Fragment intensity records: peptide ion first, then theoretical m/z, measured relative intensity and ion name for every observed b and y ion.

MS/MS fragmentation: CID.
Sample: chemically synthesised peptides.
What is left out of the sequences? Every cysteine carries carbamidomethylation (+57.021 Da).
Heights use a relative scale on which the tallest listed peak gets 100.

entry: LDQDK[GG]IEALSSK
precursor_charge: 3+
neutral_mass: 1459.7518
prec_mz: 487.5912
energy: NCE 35
  Ion m/z    I(rel) assignment
 147.1128         2        y1
 217.6341         1    y4(2+)
 229.1183        13        b2
 234.1448         7        y2
 253.1527         3    y5(2+)
 317.6740         5    y6(2+)
 321.1768        31        y3
 357.1768         7        b3
 357.6745        12    b5(2+)
 374.2160        17    y7(2+)
 414.2165        36    b6(2+)
 434.2609        35        y4
 472.2038        17        b4
 478.7378        39    b7(2+)
 495.2849         4    y8(2+)
 505.2980        83        y5
 514.2563        19    b8(2+)
 552.7984        10    y9(2+)
 570.7984        14    b9(2+)
 614.3144         2   b10(2+)
 616.8277        20   y10(2+)
 634.3406       100        y6
 657.8304         3   b11(2+)
 674.3412        22   y11(2+)
 714.3417        22        b5
 747.4247         9        y7
 827.4258        14        b6
1027.5055         2        b8
//

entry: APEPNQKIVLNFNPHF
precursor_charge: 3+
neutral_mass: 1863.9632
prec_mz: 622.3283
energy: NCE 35
  Ion m/z    I(rel) assignment
 200.6026         2    y3(2+)
 257.6241         1    y4(2+)
 298.1397        10        b3
 303.1452         8        y2
 331.1583         1    y5(2+)
 383.1981         3    b7(2+)
 388.1797         2    y6(2+)
 395.1925         8        b4
 400.1979        14        y3
 439.7402         9    b8(2+)
 444.7218         6    y7(2+)
 489.2744        14    b9(2+)
 494.2560         3    y8(2+)
 509.2354         6        b5
 514.2408        10        y4
 545.8164        13   b10(2+)
 550.7980         3    y9(2+)
 602.8379        10   b11(2+)
 614.8455         5   y10(2+)
 637.2940         8        b6
 661.3093        27        y5
 676.3721         4   b12(2+)
 678.8748         3   y11(2+)
 733.3936        11   b13(2+)
 735.8962         3   y12(2+)
 765.3890        14        b7
 775.3522        38        y6
 781.9199         5   b14(2+)
 784.4226       100   y13(2+)
 848.9439        30   y14(2+)
 850.4493         4   b15(2+)
 878.4730         6        b8
 888.4363        26        y7
 897.4703         5   y15(2+)
 977.5414         8        b9
 987.5047        11        y8
1090.6255         2       b10
1100.5887         2        y9
//

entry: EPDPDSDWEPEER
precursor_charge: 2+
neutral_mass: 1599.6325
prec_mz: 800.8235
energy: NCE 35
  Ion m/z    I(rel) assignment
 304.1616         6        y2
 433.2041         1        y3
 530.2569       100        y4
 630.2624        13   y10(2+)
 641.2413         2        b6
 659.2995        26        y5
 687.7759         3   y11(2+)
 736.3022         1   y12(2+)
 756.2682         2        b7
 845.3788        17        y6
 942.3476         2        b8
 960.4058         9        y7
1047.4377         9        y8
1071.3901         3        b9
1259.5175         3       y10
//

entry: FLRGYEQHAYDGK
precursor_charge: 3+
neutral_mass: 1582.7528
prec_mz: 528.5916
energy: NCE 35
  Ion m/z    I(rel) assignment
 204.1343        23        y2
 345.6639         3    y6(2+)
 409.6932         3    y7(2+)
 474.2823         2        b4
 482.2245         5        y4
 516.2565         9    b8(2+)
 551.7751        17    b9(2+)
 553.2617        12        y5
 633.3067         6   b10(2+)
 637.3456         1        b5
 662.3074         6   y11(2+)
 690.3206       100        y6
 719.3309         6   b12(2+)
 766.3882        12        b6
 894.4468         6        b7
 947.4218         3        y8
//

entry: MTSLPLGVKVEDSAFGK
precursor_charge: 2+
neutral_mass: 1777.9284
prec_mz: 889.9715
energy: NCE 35
  Ion m/z    I(rel) assignment
 320.1275         3        b3
 351.2027         9        y3
 422.2398         3        y4
 426.7085         3    y8(2+)
 433.2115         3        b4
 490.7560         2    y9(2+)
 509.2718        30        y5
 513.8044         3   b10(2+)
 530.2643         3        b5
 540.2902         3   y10(2+)
 568.8010         5   y11(2+)
 578.3257         6   b11(2+)
 624.2988        12        y6
 625.3430         9   y12(2+)
 635.8392         6   b12(2+)
 643.3484        12        b6
 673.8694       100   y13(2+)
 679.3552         5   b13(2+)
 700.3698         5        b7
 730.4114        20   y14(2+)
 753.3414        12        y7
 773.9274        23   y15(2+)
 788.4080         8   b15(2+)
 799.4382         8        b8
 816.9187        12   b16(2+)
 824.4512        14   y16(2+)
 852.4098        21        y8
 927.5332         5        b9
 980.5048        35        y9
1026.6016         6       b10
1079.5731        12       y10
1136.5946        29       y11
1155.6442         9       b11
1249.6787         6       y12
1270.6711        38       b12
1346.7314        86       y13
1357.7031         5       b13
1428.7402         8       b14
1459.8156         2       y14
1546.8475         5       y15
1575.8087         9       b15
1632.8302         6       b16
//

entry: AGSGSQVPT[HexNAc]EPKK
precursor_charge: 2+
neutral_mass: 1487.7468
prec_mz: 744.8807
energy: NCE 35
  Ion m/z    I(rel) assignment
 360.1514         1        b5
 372.2605        13        y3
 451.7451         3    y6(2+)
 488.2100         5        b6
 501.3031         2        y4
 587.2784        27        b7
 608.8246         1    y9(2+)
 637.3353         2   y10(2+)
 680.8514         6   y11(2+)
 684.3311         1        b8
 709.3621         1   y12(2+)
 805.4302         2        y5
 902.4829       100        y6
1001.5513        16        y7
1117.5007         3       b10
1129.6100         4        y8
1216.6420         2        y9
1342.6486         1       b12
//

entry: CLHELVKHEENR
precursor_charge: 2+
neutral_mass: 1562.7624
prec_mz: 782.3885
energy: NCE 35
  Ion m/z    I(rel) assignment
 289.1619        14        y2
 411.1809        10        b3
 418.2045        12        y3
 512.7803         1    y8(2+)
 540.2235        17        b4
 547.2471        20        y4
 577.3016         3    y9(2+)
 645.8311        74   y10(2+)
 653.3076        39        b5
 684.3060       100        y5
 695.3326         4   b11(2+)
 702.3731         7   y11(2+)
 752.3760        76        b6
 812.4009        66        y6
 880.4709        16        b7
 911.4694        41        y7
1024.5535        45        y8
1146.5724         9        b9
1153.5961        30        y9
1275.6150        15       b10
1290.6549         7       y10
1389.6580         7       b11
//

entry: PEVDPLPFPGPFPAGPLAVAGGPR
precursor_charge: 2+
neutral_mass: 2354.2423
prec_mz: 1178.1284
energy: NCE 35
  Ion m/z    I(rel) assignment
 386.2146         2        y4
 441.1980        17        b4
 457.2518         4        y5
 531.8063         2   y12(2+)
 538.2507         3        b5
 556.3202         3        y6
 627.3573         2        y7
 651.3348        12        b6
 653.8669         1   y14(2+)
 730.9041        23   y16(2+)
 804.4383         1   y17(2+)
 837.4941         5        y9
 852.9647        15   y18(2+)
 894.5156        10       y10
 895.4560        28        b8
 909.5067         2   y19(2+)
 958.0331        24   y20(2+)
 965.5527         2       y11
 992.5088         1        b9
1015.5466        12   y21(2+)
1049.5303         4       b10
1062.6055        33       y12
1065.0807         5   y22(2+)
1209.6738         2       y13
1293.6514         9       b12
1306.7267        15       y14
1363.7480         8       y15
1460.8009       100       y16
1461.7413        87       b14
1518.7627         1       b15
1607.8693         4       y17
1704.9220        57       y18
1799.9366         1       b18
1899.0051         2       b19
1915.0588         5       y20
1970.0422         1       b20
//

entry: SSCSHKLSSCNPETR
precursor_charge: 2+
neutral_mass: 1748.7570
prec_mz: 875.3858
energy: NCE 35
  Ion m/z    I(rel) assignment
 276.1666        11        y2
 335.1020         1        b3
 502.2620        21        y4
 532.2455         4    y9(2+)
 559.1929        20        b5
 596.2930         5   y10(2+)
 616.3049         9        y5
 664.8224        17   y11(2+)
 673.2848         1   b12(2+)
 687.2879        50        b6
 708.3384        12   y12(2+)
 776.3356        13        y6
 788.3300        18   b14(2+)
 800.3719        34        b7
 831.8698         3   y14(2+)
 863.3676        31        y7
 887.4040         6        b8
 950.3996        96        y8
 974.4360         4        b9
1063.4836       100        y9
1134.4667         5       b10
1191.5786        40       y10
1248.5095        16       b11
1328.6376         7       y11
1415.6696         3       y12
1474.6050        13       b13
1575.6526         3       b14
//

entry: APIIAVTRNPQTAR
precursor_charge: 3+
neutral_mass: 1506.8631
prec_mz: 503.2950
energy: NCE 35
  Ion m/z    I(rel) assignment
 169.0972        10        b2
 175.1190         3        y1
 282.1812        13        b3
 286.6612         3    y5(2+)
 347.2037         1        y3
 395.2653         6        b4
 411.7634         4    b8(2+)
 421.7332         5    y7(2+)
 466.3024         9        b5
 468.7849         4    b9(2+)
 472.2570        15    y8(2+)
 475.2623        29        y4
 521.7913        28    y9(2+)
 557.3098        49   y10(2+)
 565.3708         3        b6
 572.3151         5        y5
 581.3406         6   b11(2+)
 613.8518        86   y11(2+)
 631.8644         1   b12(2+)
 666.4185         2        b7
 667.3830         1   b13(2+)
 670.3939       100   y12(2+)
 686.3580         2        y6
 936.5625         1        b9
//